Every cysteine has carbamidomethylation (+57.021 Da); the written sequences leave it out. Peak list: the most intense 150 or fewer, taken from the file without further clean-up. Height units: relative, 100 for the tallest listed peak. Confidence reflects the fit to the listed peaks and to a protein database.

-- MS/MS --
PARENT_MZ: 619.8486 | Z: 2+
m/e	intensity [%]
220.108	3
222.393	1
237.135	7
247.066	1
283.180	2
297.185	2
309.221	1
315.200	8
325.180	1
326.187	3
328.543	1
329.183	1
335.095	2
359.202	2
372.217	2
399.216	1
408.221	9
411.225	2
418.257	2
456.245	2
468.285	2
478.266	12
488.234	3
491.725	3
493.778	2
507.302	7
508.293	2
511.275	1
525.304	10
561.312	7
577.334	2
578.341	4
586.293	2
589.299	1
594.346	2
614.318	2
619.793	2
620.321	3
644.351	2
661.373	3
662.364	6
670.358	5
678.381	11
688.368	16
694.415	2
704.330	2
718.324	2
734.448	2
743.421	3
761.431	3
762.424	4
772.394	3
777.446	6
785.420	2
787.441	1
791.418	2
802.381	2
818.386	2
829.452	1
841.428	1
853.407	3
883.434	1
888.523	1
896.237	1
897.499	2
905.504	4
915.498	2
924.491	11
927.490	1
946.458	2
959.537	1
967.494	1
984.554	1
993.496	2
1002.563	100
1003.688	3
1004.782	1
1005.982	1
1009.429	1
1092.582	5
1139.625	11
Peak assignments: 237.135: b2 | 315.200: y3 | 329.183: internal QVT | 372.217: b7-H2O^2 | 478.266: y4 | 511.275: b9^2 | 525.304: internal PQVTV | 561.312: b5 | 577.334: y5 | 644.351: b6-H2O | 662.364: b6 | 678.381: y6 | 688.368: internal PQVTVY | 743.421: b7-H2O | 761.431: b7 | 777.446: y7 | 905.504: y8 | 924.491: b8 | 984.554: y9-H2O | 1002.563: y9 | 1092.582: b10 | 1139.625: y10
ID: VHPQVTVYPAK
Conf.: almost certain
Elemental formula: C58H91N15O15; Calculated monoisotopic mass: 1237.6819 Da; Bonds covered: 10 of 10; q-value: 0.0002; Protein match: HLA class II histocompatibility antigen, DR beta 3 chain (HLA-DRB3, P79483); Species: Homo sapiens

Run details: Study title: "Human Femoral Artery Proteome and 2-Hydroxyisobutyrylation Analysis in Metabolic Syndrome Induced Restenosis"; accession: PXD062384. The sample derives from Homo sapiens. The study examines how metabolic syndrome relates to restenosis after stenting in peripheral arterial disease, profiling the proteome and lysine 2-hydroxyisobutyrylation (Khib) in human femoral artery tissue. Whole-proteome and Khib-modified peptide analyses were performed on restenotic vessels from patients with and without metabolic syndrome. Digestion of the proteins employed trypsin. Run on timsTOF Pro. Note that fragments of known charge are reported as if singly charged.